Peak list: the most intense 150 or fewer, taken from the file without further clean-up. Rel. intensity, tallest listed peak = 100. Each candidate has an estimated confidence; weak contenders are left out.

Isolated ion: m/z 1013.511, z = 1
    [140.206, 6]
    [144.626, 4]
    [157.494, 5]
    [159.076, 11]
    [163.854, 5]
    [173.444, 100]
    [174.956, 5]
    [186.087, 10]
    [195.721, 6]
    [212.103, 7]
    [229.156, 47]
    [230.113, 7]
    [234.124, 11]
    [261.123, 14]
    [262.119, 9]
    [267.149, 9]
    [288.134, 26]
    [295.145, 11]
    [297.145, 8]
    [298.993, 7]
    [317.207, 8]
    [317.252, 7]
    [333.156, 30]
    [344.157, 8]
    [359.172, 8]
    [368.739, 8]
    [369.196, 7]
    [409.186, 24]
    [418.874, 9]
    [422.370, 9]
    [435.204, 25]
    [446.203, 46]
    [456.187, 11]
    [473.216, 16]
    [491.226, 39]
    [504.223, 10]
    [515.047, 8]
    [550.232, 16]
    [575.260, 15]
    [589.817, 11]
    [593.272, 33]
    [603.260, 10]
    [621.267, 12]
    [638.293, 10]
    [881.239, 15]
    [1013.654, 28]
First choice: SAANFFFPL (confident, 99%)
Monoisotopic mass: 1012.5018 Da | Protein match: Voltage-gated chloride channel TMC4 (TMC4, Q7Z404) | Protein positions: 585-593 | Taxon: Homo sapiens | Precursor neutral mass: 1012.504 Da | Residues whose order the peaks leave open: S1-A2, P8-L9
Marked peaks:
y2+	229.156
b2+	159.076
b3+	230.113
b4+	344.157
b5+	491.226
b6+	638.293
b5-H2O+	473.216
b6-NH3+	621.267
internal ANF	333.156
internal NFF	409.186

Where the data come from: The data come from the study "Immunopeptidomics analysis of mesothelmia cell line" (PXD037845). Sample species: Homo sapiens. Protease: none. Mass spectrometer: Orbitrap Fusion.